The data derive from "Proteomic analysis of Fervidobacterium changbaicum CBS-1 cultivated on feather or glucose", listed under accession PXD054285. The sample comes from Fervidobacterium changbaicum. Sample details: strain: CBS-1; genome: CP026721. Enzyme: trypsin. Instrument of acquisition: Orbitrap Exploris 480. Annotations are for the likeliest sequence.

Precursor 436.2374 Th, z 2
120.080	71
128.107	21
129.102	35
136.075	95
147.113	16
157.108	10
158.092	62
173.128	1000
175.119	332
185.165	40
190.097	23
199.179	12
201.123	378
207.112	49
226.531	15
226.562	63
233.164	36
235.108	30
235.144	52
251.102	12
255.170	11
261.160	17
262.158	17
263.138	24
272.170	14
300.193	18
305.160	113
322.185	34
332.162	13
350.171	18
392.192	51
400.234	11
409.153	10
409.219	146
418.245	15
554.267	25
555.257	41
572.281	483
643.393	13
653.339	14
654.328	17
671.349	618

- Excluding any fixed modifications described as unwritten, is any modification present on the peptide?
  None to report.

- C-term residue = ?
  R, that is, arginine.

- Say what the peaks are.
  {"y1+ +R": 175.119, "y2+ +F": 322.185, "y3+ +S": 409.219, "y4+ +Y": 572.281, "y5+ +V": 671.349, "b2+ +SL": 201.123, "b3+ +V": 300.193, "y1-H2O+": 157.108, "y1-NH3+": 158.092, "y2-NH3+": 305.160, "y3-NH3+": 392.192, "y4-H2O+": 554.267, "y4-NH3+": 555.257, "y5-H2O+": 653.339, "y5-NH3+": 654.328, "a2+": 173.128, "internal-SF-CO": 207.112, "internal-SF": 235.108, "internal-VY-CO": 235.144, "internal-YS": 251.102, "internal-VY": 263.138, "internal-VYS-H2O": 332.162, "internal-VYS": 350.171, "F immonium": 120.080, "Y immonium": 136.075}

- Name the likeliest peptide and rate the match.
  SLVYSFR [99%]

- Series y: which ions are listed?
  y1, y2, y3, y4 and y5.